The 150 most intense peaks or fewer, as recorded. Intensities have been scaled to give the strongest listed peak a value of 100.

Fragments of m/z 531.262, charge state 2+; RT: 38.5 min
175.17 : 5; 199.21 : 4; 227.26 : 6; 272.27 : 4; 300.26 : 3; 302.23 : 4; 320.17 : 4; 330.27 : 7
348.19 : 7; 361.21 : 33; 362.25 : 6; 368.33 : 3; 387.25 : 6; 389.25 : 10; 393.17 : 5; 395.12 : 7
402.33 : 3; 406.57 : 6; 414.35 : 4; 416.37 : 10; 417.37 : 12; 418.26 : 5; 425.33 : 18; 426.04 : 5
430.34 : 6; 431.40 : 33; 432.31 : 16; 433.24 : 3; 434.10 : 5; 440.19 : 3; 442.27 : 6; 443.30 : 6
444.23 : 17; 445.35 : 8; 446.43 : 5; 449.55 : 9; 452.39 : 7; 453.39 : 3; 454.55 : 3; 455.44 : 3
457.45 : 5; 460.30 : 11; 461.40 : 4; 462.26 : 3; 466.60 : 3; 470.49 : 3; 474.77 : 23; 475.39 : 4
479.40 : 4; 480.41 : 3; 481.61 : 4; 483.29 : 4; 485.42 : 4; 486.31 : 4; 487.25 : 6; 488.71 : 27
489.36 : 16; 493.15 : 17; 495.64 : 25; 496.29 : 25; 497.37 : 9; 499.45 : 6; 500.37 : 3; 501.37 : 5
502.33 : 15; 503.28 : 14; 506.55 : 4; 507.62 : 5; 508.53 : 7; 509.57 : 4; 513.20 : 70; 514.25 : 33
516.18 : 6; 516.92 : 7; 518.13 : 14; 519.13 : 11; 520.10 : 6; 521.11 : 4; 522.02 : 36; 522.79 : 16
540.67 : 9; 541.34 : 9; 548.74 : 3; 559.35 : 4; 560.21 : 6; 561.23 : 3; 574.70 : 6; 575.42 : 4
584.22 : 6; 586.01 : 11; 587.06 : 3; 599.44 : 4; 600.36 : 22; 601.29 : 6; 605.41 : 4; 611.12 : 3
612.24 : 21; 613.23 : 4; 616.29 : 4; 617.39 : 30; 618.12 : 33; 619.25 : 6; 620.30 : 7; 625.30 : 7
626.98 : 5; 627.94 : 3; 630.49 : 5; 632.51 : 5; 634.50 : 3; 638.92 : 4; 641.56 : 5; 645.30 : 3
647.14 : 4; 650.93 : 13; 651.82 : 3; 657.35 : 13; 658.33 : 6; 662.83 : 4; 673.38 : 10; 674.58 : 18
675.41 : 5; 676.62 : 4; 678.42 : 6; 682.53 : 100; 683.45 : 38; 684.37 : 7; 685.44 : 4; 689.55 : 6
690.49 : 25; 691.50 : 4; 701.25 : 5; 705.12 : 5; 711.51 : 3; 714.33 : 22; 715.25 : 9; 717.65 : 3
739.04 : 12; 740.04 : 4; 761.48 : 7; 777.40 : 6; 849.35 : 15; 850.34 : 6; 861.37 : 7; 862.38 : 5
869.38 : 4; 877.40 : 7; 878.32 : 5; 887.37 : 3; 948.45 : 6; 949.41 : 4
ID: EAFGGPAAWR
Posterior probability: 99%
Explained intensity: 19% | Protein match: UDP-glucose:glycoprotein glucosyltransferase (CHLRE_05g233303v5, A0A2K3DRT8) | Position in protein: 656-665 | Residues the ladder does not order: E1-A2
Peak labels:
175.17  y1
361.21  y2
600.36  y5
657.35  y6
714.33  y7
431.40  y8(2+)
348.19  b3
559.35  b6
701.25  b8
887.37  b9
387.25  b4-H2O
444.23  b5-H2O
541.34  b6-H2O
612.24  b7-H2O
522.02  precursor-H2O(2+)
362.25  y2 isotope
601.29  y5 isotope
613.23  b7-H2O isotope
658.33  y6 isotope
715.25  y7 isotope

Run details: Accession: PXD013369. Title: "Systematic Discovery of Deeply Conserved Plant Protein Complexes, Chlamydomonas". The origin of the sample is Chlamydomonas reinhardtii. Experimental condition: run type: fraction series; material: whole cells; fraction: 50. Peptides were produced with trypsin as the protease. These are CID spectra. Fragments were measured at unit resolution, so match them within 0.5 m/z.